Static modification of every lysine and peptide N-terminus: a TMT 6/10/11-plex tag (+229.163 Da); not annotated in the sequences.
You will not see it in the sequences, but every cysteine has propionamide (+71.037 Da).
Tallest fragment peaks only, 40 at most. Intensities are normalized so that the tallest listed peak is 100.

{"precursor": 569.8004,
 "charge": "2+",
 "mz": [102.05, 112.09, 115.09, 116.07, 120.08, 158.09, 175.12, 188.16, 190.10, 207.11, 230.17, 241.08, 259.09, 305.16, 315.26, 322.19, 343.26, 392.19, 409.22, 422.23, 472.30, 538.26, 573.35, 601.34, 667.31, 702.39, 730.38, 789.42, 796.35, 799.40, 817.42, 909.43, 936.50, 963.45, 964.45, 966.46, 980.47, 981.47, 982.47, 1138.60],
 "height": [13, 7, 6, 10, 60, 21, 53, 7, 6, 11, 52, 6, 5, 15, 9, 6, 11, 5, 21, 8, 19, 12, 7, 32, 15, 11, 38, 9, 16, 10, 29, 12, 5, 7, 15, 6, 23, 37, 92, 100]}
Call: LEEESFR
Match probability: 0.99
Mods: only the fixed ones; Elemental formula: C47[13C]4H80N11[15N]O17; Calculated monoisotopic mass: 1137.5869 Da; Error: -0.6 ppm; Intensity explained: 70%; Precursor neutral mass: 1137.586 Da; Order taken from the database: none
Annotation:
imm(E)	102.05
imm(R-NH3)	112.09
imm(F)	120.08
y1-NH3	158.09
y1	175.12
cleaved tag	230.17
int EE-H2O	241.08
int EE	259.09
y2-NH3	305.16
a1	315.26
y2	322.19
b1	343.26
y3-NH3	392.19
y3	409.22
b2	472.30
y4	538.26
a3	573.35
b3	601.34
y5	667.31
a4	702.39
b4	730.38
a5	789.42
y6	796.35
b5-H2O	799.40
b5	817.42
parent	1138.60

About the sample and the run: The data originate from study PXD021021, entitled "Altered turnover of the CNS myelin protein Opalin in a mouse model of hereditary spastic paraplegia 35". The sample comes from Mus musculus. Conditions of this sample: material: brain myelin; mixed conditions: wild type and FA2H knockout at 6, 13 and 17 months. The peptides come from proteins digested with trypsin. Source instrument: LTQ Orbitrap Velos. These are deconvoluted peaks, so an ion of higher charge, the precursor included, can appear at its 1+ m/z.